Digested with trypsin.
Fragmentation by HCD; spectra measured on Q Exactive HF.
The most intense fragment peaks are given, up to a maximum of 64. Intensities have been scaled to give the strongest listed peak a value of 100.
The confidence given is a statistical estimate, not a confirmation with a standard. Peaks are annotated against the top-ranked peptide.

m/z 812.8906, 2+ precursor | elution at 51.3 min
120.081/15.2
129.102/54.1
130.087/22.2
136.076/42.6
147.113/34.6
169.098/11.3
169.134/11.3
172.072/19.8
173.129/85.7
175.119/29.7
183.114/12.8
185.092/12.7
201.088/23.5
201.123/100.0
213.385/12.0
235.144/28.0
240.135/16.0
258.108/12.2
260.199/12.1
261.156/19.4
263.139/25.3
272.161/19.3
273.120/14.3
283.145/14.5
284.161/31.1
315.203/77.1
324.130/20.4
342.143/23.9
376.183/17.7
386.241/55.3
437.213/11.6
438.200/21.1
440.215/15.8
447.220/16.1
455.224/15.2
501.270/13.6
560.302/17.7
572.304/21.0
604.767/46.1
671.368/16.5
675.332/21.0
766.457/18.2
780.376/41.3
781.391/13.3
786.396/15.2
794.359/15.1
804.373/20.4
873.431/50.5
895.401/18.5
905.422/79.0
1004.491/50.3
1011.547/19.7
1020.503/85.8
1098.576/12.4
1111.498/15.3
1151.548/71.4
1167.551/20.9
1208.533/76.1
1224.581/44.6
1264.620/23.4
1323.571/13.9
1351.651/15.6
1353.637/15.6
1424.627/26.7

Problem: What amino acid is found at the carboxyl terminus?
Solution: K, that is, lysine.

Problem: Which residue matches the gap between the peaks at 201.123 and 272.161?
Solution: Observed difference: 71.038. Matching residue: alanine (A). Residue mass: 71.037.

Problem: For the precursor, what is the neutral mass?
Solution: 1623.767 Da, from (m/z − 1.00728) × 2.

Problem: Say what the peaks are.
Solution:
  147.11 y1
  261.16 y3
  376.18 y4
  447.22 y5
  560.30 y6
  675.33 y7
  804.37 y8
  905.42 y9
  1004.49 y10
  1167.55 y11
  1224.58 y12
  201.12 b2
  272.16 b3
  129.10 y1-18
  130.09 y1-17
  183.11 b2-18
  440.22 b5-18
  173.13 a2
  258.11 AEG internal
  136.08 Y immonium

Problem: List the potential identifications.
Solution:
1) SLAEGYVTEDLADGGK (high, 99%)

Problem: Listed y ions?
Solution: y1, y3, y4, y5, y6, y7, y8, y9, y10, y11 and y12.

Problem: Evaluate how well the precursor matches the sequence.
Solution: The computed m/z is 812.8887; the error is therefore +2.4 ppm.